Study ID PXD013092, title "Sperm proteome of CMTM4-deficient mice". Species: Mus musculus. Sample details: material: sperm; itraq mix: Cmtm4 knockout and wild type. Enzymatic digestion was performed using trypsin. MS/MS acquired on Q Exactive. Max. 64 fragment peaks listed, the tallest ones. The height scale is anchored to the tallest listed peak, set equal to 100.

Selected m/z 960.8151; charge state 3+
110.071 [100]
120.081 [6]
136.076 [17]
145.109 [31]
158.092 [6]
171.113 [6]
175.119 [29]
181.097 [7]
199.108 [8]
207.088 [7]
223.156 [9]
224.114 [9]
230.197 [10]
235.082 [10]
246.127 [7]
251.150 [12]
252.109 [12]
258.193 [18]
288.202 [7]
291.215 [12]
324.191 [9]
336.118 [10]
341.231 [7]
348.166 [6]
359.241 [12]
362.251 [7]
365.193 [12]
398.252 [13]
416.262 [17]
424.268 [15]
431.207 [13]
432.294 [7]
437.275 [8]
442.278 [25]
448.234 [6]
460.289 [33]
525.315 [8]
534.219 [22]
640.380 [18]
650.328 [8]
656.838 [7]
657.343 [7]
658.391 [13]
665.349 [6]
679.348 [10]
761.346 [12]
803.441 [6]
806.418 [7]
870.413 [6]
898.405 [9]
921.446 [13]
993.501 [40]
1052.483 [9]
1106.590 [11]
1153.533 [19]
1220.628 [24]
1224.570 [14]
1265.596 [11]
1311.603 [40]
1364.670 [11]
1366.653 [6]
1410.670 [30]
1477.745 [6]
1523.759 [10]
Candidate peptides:
1. [iTRAQ4plex]-LTTPTYGDLNHLVSATMS[Formyl]GVTTC[Carbamidomethyl]LR - 90%
Modified residues: an iTRAQ 4-plex tag on the N-terminus, formylation on S18 and carbamidomethylation on C23
Molecular formula: C120[13C]3H202N33[15N]O41S2
Precursor mass error: -1.5 ppm
Bonds covered: 19 of 24
Measured neutral mass: 2879.423 Da
Order taken from the database: P4-T5, Y6-D8, G19-V20
Assignments:
110.071 [100] [immonium H]
120.081 [6] [?]
136.076 [17] [immonium Y]
145.109 [31] [tag ion]
158.092 [6] [y1-NH3]
171.113 [6] [internal-TP-CO]
175.119 [29] [y1]
181.097 [7] [internal-TP-H2O]
199.108 [8] [internal-TP]
207.088 [7] [?]
223.156 [9] [internal-HL-CO]
224.114 [9] [internal-NH-CO]
230.197 [10] [a1]
235.082 [10] [?]
246.127 [7] [?]
251.150 [12] [internal-HL]
252.109 [12] [internal-NH]
258.193 [18] [b1]
288.202 [7] [y2]
291.215 [12] [?]
324.191 [9] [?]
336.118 [10] [internal-YGD]
341.231 [7] [b2-H2O]
348.166 [6] [?]
359.241 [12] [b2]
362.251 [7] [?]
365.193 [12] [internal-LNH]
398.252 [13] [?]
416.262 [17] [?]
424.268 [15] [?]
431.207 [13] [y3-NH3]
432.294 [7] [a3]
437.275 [8] [?]
442.278 [25] [b3-H2O]
448.234 [6] [y3]
460.289 [33] [b3]
525.315 [8] [?]
534.219 [22] [internal-PTYGD]
640.380 [18] [b5-H2O]
650.328 [8] [y5]
656.838 [7] [?]
657.343 [7] [?]
658.391 [13] [b5]
665.349 [6] [?]
679.348 [10] [b11^2+]
761.346 [12] [?]
803.441 [6] [b6-H2O]
806.418 [7] [y7]
870.413 [6] [?]
898.405 [9] [?]
921.446 [13] [y8]
993.501 [40] [b8]
1052.483 [9] [y9]
1106.590 [11] [b9]
1153.533 [19] [y10]
1220.628 [24] [b10]
1224.570 [14] [y11]
1265.596 [11] [?]
1311.603 [40] [y12]
1364.670 [11] [?]
1366.653 [6] [?]
1410.670 [30] [y13]
1477.745 [6] [?]
1523.759 [10] [y14]